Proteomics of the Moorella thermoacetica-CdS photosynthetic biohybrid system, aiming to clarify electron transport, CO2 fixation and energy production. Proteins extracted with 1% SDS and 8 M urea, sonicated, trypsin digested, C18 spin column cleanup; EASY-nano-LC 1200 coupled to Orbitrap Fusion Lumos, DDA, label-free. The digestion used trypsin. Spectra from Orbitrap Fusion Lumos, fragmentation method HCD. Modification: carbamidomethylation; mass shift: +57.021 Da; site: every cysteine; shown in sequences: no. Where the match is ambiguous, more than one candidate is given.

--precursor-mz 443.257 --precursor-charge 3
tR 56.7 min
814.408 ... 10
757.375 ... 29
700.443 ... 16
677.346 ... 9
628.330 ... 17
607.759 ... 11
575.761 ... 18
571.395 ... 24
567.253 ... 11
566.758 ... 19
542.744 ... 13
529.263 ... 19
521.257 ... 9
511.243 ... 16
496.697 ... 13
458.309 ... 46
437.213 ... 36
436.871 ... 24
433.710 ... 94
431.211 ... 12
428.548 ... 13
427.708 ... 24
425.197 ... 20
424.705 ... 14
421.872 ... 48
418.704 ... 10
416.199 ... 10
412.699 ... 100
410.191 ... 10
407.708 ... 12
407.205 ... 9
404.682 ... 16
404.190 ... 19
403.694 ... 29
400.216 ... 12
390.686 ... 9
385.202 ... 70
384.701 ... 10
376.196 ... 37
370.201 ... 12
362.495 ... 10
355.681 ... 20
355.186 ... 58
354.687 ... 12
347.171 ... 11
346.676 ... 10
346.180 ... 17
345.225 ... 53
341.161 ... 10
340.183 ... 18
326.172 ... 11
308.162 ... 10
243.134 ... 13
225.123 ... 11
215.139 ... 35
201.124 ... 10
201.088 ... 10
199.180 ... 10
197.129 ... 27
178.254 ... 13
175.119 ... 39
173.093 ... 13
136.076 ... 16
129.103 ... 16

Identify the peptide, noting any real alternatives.
KVGDEVEIIGLR
Confidence in the match: very high, 99%

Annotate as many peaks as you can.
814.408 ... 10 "?"
757.375 ... 29 "b7"
700.443 ... 16 "y6"
677.346 ... 9 "?"
628.330 ... 17 "b6"
607.759 ... 11 "?"
575.761 ... 18 "?"
571.395 ... 24 "y5"
567.253 ... 11 "?"
566.758 ... 19 "?"
542.744 ... 13 "?"
529.263 ... 19 "b5"
521.257 ... 9 "?"
511.243 ... 16 "?"
496.697 ... 13 "?"
458.309 ... 46 "y4"
437.213 ... 36 "?"
436.871 ... 24 "?"
433.710 ... 94 "?"
431.211 ... 12 "?"
428.548 ... 13 "?"
427.708 ... 24 "?"
425.197 ... 20 "?"
424.705 ... 14 "?"
421.872 ... 48 "?"
418.704 ... 10 "?"
416.199 ... 10 "?"
412.699 ... 100 "?"
410.191 ... 10 "?"
407.708 ... 12 "?"
407.205 ... 9 "?"
404.682 ... 16 "?"
404.190 ... 19 "?"
403.694 ... 29 "?"
400.216 ... 12 "b4"
390.686 ... 9 "?"
385.202 ... 70 "?"
384.701 ... 10 "?"
376.196 ... 37 "?"
370.201 ... 12 "?"
362.495 ... 10 "?"
355.681 ... 20 "?"
355.186 ... 58 "?"
354.687 ... 12 "?"
347.171 ... 11 "?"
346.676 ... 10 "?"
346.180 ... 17 "?"
345.225 ... 53 "y3"
341.161 ... 10 "?"
340.183 ... 18 "?"
326.172 ... 11 "?"
308.162 ... 10 "?"
243.134 ... 13 "?"
225.123 ... 11 "?"
215.139 ... 35 "?"
201.124 ... 10 "?"
201.088 ... 10 "?"
199.180 ... 10 "?"
197.129 ... 27 "?"
178.254 ... 13 "?"
175.119 ... 39 "y1"
173.093 ... 13 "?"
136.076 ... 16 "?"
129.103 ... 16 "?"

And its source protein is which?
Elongation factor Tu (tuf, Q2RFP5), residues 243 to 254 (not unique: other genes encoding it, 1).

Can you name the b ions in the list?
b4, b5, b6 and b7.

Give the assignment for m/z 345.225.
m/z: 345.225 | Ion: y3 | Description: the last 3 residues (GLR), charge 1+

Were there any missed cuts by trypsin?
1, after K1.